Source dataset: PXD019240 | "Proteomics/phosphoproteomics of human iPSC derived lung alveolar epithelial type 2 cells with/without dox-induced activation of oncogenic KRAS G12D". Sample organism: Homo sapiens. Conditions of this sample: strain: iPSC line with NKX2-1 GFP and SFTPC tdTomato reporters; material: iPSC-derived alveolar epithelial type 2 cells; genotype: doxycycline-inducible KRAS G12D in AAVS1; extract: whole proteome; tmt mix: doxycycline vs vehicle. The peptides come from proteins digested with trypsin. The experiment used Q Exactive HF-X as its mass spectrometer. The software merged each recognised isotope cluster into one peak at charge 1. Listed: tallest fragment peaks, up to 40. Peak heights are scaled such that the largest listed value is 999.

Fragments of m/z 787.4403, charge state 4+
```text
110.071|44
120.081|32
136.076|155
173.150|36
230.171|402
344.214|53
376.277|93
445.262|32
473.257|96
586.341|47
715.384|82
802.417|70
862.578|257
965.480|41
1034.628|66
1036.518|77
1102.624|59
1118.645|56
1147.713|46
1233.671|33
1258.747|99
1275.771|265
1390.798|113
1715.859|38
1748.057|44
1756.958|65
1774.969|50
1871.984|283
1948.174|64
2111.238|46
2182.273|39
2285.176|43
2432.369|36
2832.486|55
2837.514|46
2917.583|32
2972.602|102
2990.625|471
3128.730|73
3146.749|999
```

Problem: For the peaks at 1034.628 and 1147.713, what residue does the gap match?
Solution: It works out to 113.085, which fits leucine or isoleucine (L/I) (residue mass 113.084).

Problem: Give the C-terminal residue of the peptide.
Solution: K, lysine.

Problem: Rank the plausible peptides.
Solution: [TMT6plex]-NELESYAYSLK[TMT6plex]N[Deamidated]QIGDK[TMT6plex]EK[TMT6plex] [secure, 99%]

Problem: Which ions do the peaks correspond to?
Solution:
mz,ion
376.277,y1
862.578,y3
1034.628,y5
1147.713,y6
1275.771,y7
1390.798,y8
1748.057,y9
1948.174,y11
2111.238,y12
2182.273,y13
2432.369,y15
344.214,b1
473.257,b2
586.341,b3
715.384,b4
802.417,b5
965.480,b6
1036.518,b7
1756.958,b11
1871.984,b12
2285.176,b16
1258.747,y7-NH3
445.262,a2
3146.749,precursor
136.076,Y immonium
230.171,whole tag

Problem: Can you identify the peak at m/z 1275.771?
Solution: The signal at m/z 1275.771 corresponds to y7, namely the last 7 residues (QIGDKEK), charge 1+.

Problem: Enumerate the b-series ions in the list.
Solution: b1, b2, b3, b4, b5, b6, b7, b11, b12 and b16.

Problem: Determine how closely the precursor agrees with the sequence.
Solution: Against the calculated m/z of 787.4402, the error is +0.1 ppm.